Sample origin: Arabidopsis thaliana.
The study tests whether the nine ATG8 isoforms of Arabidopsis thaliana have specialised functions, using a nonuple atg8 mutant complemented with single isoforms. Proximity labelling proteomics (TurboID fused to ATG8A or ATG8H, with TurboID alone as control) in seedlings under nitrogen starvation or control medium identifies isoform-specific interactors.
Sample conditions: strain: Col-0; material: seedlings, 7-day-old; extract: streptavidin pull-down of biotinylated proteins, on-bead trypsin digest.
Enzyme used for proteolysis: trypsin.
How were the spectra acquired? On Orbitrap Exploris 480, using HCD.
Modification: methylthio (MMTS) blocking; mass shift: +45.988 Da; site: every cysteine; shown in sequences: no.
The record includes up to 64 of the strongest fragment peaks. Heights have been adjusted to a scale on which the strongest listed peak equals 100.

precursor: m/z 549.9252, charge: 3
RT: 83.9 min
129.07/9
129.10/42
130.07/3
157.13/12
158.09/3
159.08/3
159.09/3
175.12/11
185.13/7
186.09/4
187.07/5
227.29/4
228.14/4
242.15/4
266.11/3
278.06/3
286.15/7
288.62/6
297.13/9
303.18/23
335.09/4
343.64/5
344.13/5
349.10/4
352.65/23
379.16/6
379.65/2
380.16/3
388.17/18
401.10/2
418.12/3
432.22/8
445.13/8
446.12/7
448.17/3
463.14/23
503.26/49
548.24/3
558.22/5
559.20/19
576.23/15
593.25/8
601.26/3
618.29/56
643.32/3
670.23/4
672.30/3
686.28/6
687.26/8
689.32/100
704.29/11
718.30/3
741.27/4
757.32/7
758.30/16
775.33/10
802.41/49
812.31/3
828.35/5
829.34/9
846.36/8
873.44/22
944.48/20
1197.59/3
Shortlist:
#1 QCANLQAAIADAEQR	0.99
Molecular formula: C65H110N22O24S2
Calculated monoisotopic mass: 1646.7505 Da
Share of listed intensity explained: 77%
Backbone bonds with an ion: 13 of 14
Neutral mass: 1646.754 Da
Order taken from the database: Q1-C2
Labelled peaks:
- 175.12: y1
- 303.18: y2
- 432.22: y3
- 503.26: y4
- 618.29: y5
- 689.32: y6
- 802.41: y7
- 873.44: y8
- 944.48: y9
- 278.06: b2
- 349.10: b3
- 463.14: b4
- 576.23: b5
- 704.29: b6
- 775.33: b7
- 846.36: b8
- 158.09: y1-NH3
- 286.15: y2-NH3
- 601.26: y5-NH3
- 672.30: y6-NH3
- 445.13: b4-H2O
- 446.12: b4-NH3
- 558.22: b5-H2O
- 559.20: b5-NH3
- 686.28: b6-H2O
- 687.26: b6-NH3
- 757.32: b7-H2O
- 758.30: b7-NH3
- 828.35: b8-H2O
- 829.34: b8-NH3
- 548.24: a5
- 157.13: int(AI-CO)
- 159.08: int(AD-CO)
- 185.13: int(AI)
- 186.09: int(AN)
- 187.07: int(AD)
- 228.14: int(NL)
- 242.15: int(LQ)
- 335.09: int(CAN)
- 448.17: int(CANL)